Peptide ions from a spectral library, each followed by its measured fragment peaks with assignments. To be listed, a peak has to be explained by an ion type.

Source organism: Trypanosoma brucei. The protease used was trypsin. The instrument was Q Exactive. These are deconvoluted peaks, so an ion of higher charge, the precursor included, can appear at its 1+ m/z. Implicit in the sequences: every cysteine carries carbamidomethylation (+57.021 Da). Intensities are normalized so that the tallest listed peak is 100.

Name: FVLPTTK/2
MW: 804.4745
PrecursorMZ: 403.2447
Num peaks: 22
120.081 100 imm(F)
129.102 14 y1-H2O
130.087 8 y1-NH3
147.113 12 y1
183.149 3 internal-LP-CO
185.165 17 internal-VL-CO
211.145 4 internal-LP
213.160 4 internal-VL
219.149 66 a2
230.150 6 y2-H2O
247.144 22 b2
248.162 19 y2
282.145 4 internal-PTT-H2O
300.155 2 internal-PTT
331.199 3 y3-H2O
349.208 10 y3
413.239 3 internal-LPTT
428.252 8 y4-H2O
446.261 45 y4
541.335 10 y5-H2O
559.346 48 y5
658.413 9 y6
P(correct): 0.99

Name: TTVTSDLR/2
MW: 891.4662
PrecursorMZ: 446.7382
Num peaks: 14
112.087 4 imm(R-NH3)
158.092 5 y1-NH3
175.108 33 a2
175.120 16 y1
185.092 31 b2-H2O
203.103 34 b2
271.178 4 y2-NH3
284.161 15 b3-H2O
288.203 98 y2
403.232 4 y3
490.264 22 y4
591.311 95 y5
690.379 100 y6
791.426 8 y7
P(correct): 0.99

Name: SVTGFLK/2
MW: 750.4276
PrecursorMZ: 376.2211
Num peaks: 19
120.081 26 imm(F)
129.103 12 y1-H2O
130.087 6 y1-NH3
147.113 14 y1
159.077 3 internal-TG
159.113 100 a2
187.108 16 b2
201.124 9 internal-VT
205.098 1 internal-GF
242.187 3 y2-H2O
260.197 14 y2
306.145 29 internal-TGF
407.266 5 y3
419.230 3 internal-TGFL
464.288 8 y4
547.328 2 y5-H2O
565.336 51 y5
646.393 2 y6-H2O
664.404 2 y6
P(correct): 0.99

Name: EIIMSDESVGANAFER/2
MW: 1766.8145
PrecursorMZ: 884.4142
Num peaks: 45
102.055 3 a1
104.053 7 imm(M)
120.081 3 imm(F)
129.066 3 internal-GA
175.119 18 y1
203.067 3 internal-SD
215.139 56 a2
217.082 2 internal-ES
217.137 12 internal-IM-CO
219.081 3 internal-MS
225.124 9 b2-H2O
243.134 71 b2
245.077 2 internal-DE
245.132 8 internal-IM
304.162 6 y2
314.148 2 internal-GANA
332.108 5 internal-SDE
332.164 3 internal-IMS
334.108 4 internal-MSD
338.208 20 b3-H2O
356.218 37 b3
447.192 3 internal-IMSD
451.230 10 y3
463.149 4 internal-MSDE
469.249 3 b4-H2O
487.264 4 b4
522.268 8 y4
556.284 3 b5-H2O
636.309 17 y5
707.348 15 y6
747.347 3 y7-NH3
764.369 100 y7
863.437 30 y8
932.454 2 y9-H2O
950.470 49 y9
1061.504 4 y10-H2O
1062.493 3 y10-NH3
1079.512 33 y10
1194.540 35 y11
1263.563 3 y12-H2O
1264.546 6 y12-NH3
1281.572 80 y12
1394.608 4 y13-H2O
1412.612 51 y13
1525.702 5 y14
P(correct): 0.99